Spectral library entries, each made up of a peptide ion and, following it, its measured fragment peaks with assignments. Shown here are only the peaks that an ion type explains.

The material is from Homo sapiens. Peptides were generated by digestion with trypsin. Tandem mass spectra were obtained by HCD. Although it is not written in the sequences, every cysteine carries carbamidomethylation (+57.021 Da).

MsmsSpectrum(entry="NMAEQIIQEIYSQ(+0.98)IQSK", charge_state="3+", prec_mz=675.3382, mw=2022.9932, ms2=[
    (218.096, 9, "a2"),
    (230.113, 6, "internal EQ-CO"),
    (234.144, 26, "y2"),
    (240.097, 8, "internal EQ-H2O"),
    (242.150, 22, "internal QI"),
    (246.090, 26, "b2"),
    (258.108, 30, "internal EQ"),
    (317.127, 14, "b3"),
    (329.144, 10, "internal AEQ"),
    (345.178, 7, "y3-NH3"),
    (353.182, 9, "internal EQI-H2O"),
    (362.203, 23, "y3"),
    (371.191, 30, "internal EQI"),
    (442.229, 7, "internal AEQI"),
    (446.172, 8, "b4"),
    (475.285, 12, "y4"),
    (574.229, 33, "b5"),
    (604.326, 26, "y5"),
    (670.284, 9, "b6-NH3"),
    (687.314, 56, "b6"),
    (691.362, 79, "y6"),
    (800.395, 25, "b7"),
    (836.413, 13, "y7-H2O"),
    (854.422, 100, "y7"),
    (967.503, 25, "y8"),
    (1057.491, 22, "b9"),
    (1096.555, 29, "y9"),
    (1207.580, 10, "y10-NH3")
])
Estimated confidence: 0.99